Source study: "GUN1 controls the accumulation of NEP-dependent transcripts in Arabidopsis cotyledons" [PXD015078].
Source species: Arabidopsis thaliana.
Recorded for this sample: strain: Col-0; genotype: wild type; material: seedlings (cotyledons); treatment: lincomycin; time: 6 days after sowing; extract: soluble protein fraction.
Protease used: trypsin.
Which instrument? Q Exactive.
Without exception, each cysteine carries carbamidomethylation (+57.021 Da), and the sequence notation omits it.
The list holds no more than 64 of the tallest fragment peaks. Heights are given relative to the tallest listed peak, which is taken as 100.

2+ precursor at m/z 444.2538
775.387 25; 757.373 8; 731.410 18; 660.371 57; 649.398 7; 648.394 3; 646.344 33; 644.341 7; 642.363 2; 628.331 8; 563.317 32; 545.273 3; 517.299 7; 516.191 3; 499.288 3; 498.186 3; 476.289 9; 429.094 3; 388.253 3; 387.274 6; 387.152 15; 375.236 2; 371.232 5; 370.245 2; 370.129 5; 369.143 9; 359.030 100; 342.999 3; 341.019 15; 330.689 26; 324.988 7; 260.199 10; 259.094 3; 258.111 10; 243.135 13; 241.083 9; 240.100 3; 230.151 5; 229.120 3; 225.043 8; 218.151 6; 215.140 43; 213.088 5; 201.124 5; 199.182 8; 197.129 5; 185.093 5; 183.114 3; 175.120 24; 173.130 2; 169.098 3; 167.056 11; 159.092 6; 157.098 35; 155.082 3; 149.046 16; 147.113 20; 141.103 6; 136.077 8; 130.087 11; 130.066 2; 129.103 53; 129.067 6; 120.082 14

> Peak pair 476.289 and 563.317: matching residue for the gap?
A gap of 87.028 fits serine (S), residue mass 87.032.

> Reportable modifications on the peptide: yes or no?
No modification to report.

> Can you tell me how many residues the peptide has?
9 residues.

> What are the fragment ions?
y1 175.120
y3 375.236
y4 476.289
y5 563.317
y6 660.371
y6²⁺ 330.689
y7 731.410
b2 157.098
y6-H2O 642.363
a2 129.103

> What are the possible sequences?
GVAPSTTVR [firm]

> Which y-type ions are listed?
y1, y3, y4, y5, y6 and y7.